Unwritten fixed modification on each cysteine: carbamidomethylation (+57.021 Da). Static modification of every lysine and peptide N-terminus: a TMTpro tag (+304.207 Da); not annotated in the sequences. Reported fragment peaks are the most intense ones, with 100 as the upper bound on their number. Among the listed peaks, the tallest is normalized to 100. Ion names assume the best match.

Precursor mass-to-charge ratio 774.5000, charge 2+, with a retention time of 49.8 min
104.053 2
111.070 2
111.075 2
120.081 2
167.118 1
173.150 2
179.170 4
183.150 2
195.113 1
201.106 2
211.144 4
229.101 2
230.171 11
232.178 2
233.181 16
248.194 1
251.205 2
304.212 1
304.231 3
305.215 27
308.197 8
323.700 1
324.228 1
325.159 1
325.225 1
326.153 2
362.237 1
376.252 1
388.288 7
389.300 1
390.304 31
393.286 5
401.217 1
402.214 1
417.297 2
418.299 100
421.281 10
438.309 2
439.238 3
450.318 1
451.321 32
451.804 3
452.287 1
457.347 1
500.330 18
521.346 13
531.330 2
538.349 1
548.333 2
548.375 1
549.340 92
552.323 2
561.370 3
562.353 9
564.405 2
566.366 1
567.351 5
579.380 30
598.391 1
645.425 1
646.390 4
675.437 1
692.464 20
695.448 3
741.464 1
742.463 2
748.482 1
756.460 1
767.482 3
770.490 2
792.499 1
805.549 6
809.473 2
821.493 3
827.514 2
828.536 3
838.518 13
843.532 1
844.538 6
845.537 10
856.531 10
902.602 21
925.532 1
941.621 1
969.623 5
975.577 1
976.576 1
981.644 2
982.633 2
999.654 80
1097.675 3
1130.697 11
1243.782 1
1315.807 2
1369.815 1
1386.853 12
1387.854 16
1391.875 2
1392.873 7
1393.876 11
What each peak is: imm(M) at 104.053, internal PP-CO at 167.118, internal PL-CO at 183.150, internal PP at 195.113, internal MP-CO at 201.106, internal PL at 211.144, internal MP at 229.101, whole tag at 305.215, internal PPL at 308.197, internal PLI at 324.228, internal MPP at 326.153, a1 at 390.304, b1 at 418.299, internal PPLI at 421.281, internal MPPL at 439.238, y1 at 451.321, y5^2 at 451.804, internal PLIQ at 452.287, y6^2 at 500.330, a2 at 521.346, b2-H2O at 531.330, b2 at 549.340, y2-H2O at 561.370, y2-NH3 at 562.353, y2 at 579.380, b3 at 646.390, y3-NH3 at 675.437, y3 at 692.464, y4 at 805.549, a5 at 828.536, b5-H2O at 838.518, b5 at 856.531, y5 at 902.602, a6 at 941.621, b6 at 969.623, y6-NH3 at 982.633, y6 at 999.654, b7 at 1097.675, y7 at 1130.697
Suggested sequence: LMPPLIQK (near certain, 99%)
Mods: only the fixed ones | Calculated mass: 1546.9766 Da | Bond coverage: 7 of 7 | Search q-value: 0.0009 | Order not fixed by the main ion series: none

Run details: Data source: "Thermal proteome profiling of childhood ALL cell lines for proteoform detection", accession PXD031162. The sample derives from Homo sapiens. Proteolysis: trypsin. Spectra from Q Exactive HF, fragmentation method HCD.